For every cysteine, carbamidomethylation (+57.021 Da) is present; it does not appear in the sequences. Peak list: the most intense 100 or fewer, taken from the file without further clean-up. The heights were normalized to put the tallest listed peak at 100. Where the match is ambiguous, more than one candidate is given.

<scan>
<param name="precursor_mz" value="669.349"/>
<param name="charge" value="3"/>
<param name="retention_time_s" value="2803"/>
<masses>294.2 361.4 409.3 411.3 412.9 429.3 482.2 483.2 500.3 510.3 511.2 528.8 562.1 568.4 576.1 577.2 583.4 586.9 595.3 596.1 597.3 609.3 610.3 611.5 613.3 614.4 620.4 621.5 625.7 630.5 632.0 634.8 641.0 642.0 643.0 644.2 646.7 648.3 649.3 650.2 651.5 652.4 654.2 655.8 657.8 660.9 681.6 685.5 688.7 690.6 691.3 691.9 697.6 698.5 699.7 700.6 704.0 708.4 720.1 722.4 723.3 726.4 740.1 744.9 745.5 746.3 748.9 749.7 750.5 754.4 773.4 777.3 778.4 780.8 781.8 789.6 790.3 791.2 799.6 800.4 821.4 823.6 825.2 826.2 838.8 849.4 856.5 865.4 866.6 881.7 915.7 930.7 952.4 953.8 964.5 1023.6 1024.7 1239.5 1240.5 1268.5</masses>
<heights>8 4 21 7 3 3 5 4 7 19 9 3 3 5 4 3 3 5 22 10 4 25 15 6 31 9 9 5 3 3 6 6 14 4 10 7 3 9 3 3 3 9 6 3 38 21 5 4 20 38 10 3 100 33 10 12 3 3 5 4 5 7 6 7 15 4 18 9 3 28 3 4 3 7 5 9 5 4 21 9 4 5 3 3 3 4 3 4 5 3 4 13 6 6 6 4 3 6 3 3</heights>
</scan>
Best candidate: EDIAAILEQAETIVTDFK (99%)
Modifications: none
Molecular formula: C89H144N20O32
Explained intensity: 46%
Cleavages seen: 14 of 17
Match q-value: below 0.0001
Measured neutral mass: 2005.025 Da
Stretches of unproven order: E1-D2, I3-A4, E8-Q9
Assigned peaks: 294.2 (y2), 409.3 (y3), 429.3 (b4), 482.2 (b5-H2O), 500.3 (b5), 510.3 (y4), 511.2 (y4 iso1), 595.3 (b6-H2O), 596.1 (b6-H2O iso1), 609.3 (y5), 613.3 (b6), 614.4 (b6 iso1), 641.0 (y11^2+), 643.0 (b12^2+), 690.6 (b13-H2O^2+), 697.6 (y12^2+), 708.4 (b7-H2O), 722.4 (y6), 726.4 (b7), 748.9 (b14^2+), 789.6 (y14^2+), 799.6 (b15^2+), 823.6 (y7), 881.7 (y16^2+), 930.7 (b17^2+), 952.4 (y8), 1023.6 (y9)

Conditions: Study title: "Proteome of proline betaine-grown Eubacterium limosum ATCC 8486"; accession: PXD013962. The sample was taken from Eubacterium limosum. Protease used: trypsin. Instrument used: Orbitrap Fusion. Fragment masses are of low resolution, good to about 0.5 m/z.